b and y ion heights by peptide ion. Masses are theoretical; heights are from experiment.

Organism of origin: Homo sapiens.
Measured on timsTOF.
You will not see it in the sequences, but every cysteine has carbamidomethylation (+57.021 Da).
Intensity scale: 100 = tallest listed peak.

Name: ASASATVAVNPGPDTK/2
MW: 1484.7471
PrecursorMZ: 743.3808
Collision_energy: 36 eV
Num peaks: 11
317.15 51 b(4)
517.26 40 y(5)
614.31 51 y(6)
659.34 100 b(8)
758.40 57 b(9)
827.43 63 y(8)
898.46 42 y(9)
997.53 93 y(10)
1098.58 52 y(11)
1169.62 48 y(12)
1256.65 27 y(13)

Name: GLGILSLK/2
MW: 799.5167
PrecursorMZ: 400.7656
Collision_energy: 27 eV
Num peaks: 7
260.20 13 y(2)
347.23 17 y(3)
460.31 34 y(4)
573.40 6 y(5)
630.42 100 y(6)
654.42 17 b(7)
743.50 18 y(7)

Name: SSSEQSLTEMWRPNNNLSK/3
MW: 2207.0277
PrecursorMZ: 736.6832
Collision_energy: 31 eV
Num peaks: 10
471.76 50 y(8)²⁺
519.20 42 b(5)
694.84 70 y(11)²⁺
745.36 67 y(12)²⁺
801.91 86 y(13)²⁺
845.42 73 y(14)²⁺
909.45 79 y(15)²⁺
931.41 83 b(16)²⁺
973.97 100 y(16)²⁺
1017.49 74 y(17)²⁺

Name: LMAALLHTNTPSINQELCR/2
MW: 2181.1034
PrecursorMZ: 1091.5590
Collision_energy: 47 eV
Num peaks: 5
577.28 100 y(4)
750.43 88 b(7)
1066.57 58 b(10)
1116.55 66 y(9)
1331.64 54 y(11)

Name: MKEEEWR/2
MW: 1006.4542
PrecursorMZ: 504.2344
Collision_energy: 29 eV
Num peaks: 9
260.14 25 b(2)
361.20 12 y(2)
389.19 16 b(3)
490.24 8 y(3)
518.23 9 b(4)
619.28 37 y(4)
647.27 7 b(5)
748.33 100 y(5)
876.42 19 y(6)

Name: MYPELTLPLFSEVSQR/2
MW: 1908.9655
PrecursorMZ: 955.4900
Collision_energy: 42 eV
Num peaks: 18
295.11 30 b(2)
392.16 12 b(3)
489.28 17 y(4)
521.21 33 b(4)
618.32 16 y(5)
634.29 29 b(5)
705.35 19 y(6)
735.34 20 b(6)
848.42 28 b(7)
852.42 21 y(7)
945.48 11 b(8)
965.51 9 y(8)
1062.56 100 y(9)
1175.64 8 y(10)
1276.69 24 y(11)
1292.66 12 b(11)
1389.77 12 y(12)
1615.87 10 y(14)

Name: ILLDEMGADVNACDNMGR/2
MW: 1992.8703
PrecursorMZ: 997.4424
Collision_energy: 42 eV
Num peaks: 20
227.18 50 b(2)
340.26 80 b(3)
455.29 59 b(4)
477.22 18 y(4)
584.33 55 b(5)
592.25 46 y(5)
715.37 51 b(6)
752.28 100 y(6)
772.39 25 b(7)
823.32 60 y(7)
843.43 31 b(8)
937.36 44 y(8)
958.46 40 b(9)
1036.43 37 y(9)
1057.52 52 b(10)
1151.46 24 y(10)
1171.57 33 b(11)
1222.49 50 y(11)
1279.52 44 y(12)
1410.56 71 y(13)